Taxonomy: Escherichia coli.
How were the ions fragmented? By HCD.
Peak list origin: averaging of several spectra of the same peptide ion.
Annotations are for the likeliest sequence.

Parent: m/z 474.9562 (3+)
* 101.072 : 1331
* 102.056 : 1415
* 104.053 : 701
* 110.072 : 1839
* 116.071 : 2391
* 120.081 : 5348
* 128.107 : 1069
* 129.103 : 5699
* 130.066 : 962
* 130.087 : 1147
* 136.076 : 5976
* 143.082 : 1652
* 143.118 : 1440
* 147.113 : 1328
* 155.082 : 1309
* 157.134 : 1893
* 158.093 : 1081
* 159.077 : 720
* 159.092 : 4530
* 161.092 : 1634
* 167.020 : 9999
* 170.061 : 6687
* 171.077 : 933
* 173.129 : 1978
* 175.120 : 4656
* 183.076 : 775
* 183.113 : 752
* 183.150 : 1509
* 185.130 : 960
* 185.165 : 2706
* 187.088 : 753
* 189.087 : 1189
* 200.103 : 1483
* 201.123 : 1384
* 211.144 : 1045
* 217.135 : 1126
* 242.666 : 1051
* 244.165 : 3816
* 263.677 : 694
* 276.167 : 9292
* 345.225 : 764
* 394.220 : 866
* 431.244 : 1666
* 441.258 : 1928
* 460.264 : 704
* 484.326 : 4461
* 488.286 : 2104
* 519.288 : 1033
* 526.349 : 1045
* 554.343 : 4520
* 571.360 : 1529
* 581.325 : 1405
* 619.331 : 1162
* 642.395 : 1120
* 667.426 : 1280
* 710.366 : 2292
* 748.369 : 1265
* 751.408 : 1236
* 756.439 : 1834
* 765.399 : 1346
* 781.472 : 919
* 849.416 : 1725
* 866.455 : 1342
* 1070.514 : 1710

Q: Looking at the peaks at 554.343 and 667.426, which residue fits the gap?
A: Peak-to-peak difference 113.083; matches leucine or isoleucine (L/I), residue mass 113.084.

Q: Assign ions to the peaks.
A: 158.093 is y1-NH3; 175.120 is y1; 242.666 is y4++; 441.258 is b4; 484.326 is y4; 526.349 is a5; 554.343 is b5; 571.360 is y5; 642.395 is y6; 667.426 is b6; 756.439 is y7; 781.472 is b7

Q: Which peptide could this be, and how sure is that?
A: {"ARNVLINASPIVR": "99%"}

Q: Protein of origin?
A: Low specificity L-threonine aldolase (ltaE, P75823), residues 296 to 308.

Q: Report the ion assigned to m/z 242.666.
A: It is y4++ at m/z 242.666: the last 4 residues (PIVR), charge 2+.

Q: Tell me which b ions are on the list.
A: b4, b5, b6 and b7.